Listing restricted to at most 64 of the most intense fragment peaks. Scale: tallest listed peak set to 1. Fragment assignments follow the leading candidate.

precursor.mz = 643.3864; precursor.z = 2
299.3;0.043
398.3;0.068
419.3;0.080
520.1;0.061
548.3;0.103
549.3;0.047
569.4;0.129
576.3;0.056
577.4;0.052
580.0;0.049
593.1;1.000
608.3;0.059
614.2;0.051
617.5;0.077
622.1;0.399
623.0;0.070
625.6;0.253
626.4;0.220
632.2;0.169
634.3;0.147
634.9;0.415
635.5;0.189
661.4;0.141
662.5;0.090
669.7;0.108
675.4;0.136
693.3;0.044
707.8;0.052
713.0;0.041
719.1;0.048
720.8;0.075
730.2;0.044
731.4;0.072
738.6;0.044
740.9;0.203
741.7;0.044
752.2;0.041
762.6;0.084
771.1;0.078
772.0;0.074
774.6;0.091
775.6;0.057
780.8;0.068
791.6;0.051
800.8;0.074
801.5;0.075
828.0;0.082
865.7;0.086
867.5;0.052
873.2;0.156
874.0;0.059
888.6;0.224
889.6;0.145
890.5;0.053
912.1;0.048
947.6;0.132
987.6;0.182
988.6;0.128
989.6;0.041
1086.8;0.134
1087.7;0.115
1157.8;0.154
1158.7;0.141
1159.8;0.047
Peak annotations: y3 419.3 | y4 548.3 | y5 661.4 | y6 774.6 | y7 888.6 | y8 987.6 | y9 1086.8 | y10 1157.8 | b3 299.3 | b4 398.3 | b6 625.6 | b7 738.6 | b8 867.5 | p-H2O++ 634.3 | y4 isotope 549.3 | y6 isotope 775.6 | y7 isotope 889.6 | y8 isotope 988.6 | y9 isotope 1087.7 | y10 isotope 1158.7
Best candidate: KAVVNLLEMLR
ID confidence: 99%
PTMs: none; Chemical formula: C57H104N16O15S; Theoretical neutral mass: 1284.7588 Da; Precursor error: -0.4 ppm; Bond coverage: 8 of 10; Protein match: Eukaryotic translation initiation factor 3 subunit C (CHLRE_04g217550v5, A0A2K3DTD5); Residues whose order the peaks leave open: M9-R11

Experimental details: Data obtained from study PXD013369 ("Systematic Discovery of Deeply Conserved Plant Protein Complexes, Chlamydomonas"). Species: Chlamydomonas reinhardtii. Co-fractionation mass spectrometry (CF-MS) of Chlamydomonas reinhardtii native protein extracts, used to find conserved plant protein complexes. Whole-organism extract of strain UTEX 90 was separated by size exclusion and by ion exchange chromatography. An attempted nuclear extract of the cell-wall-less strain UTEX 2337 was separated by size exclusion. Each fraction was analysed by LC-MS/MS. Sample details: run type: fraction series; strain: UTEX 2337 (cell wall-less); material: whole cells; extract: nuclear extract (CelLytic PN kit); method: size exclusion fractionation (BioSep-SEC-s4000), Orbitrap Fusion; fraction: 27. Digestion of the proteins employed trypsin. Fragment tolerance: 0.5 m/z.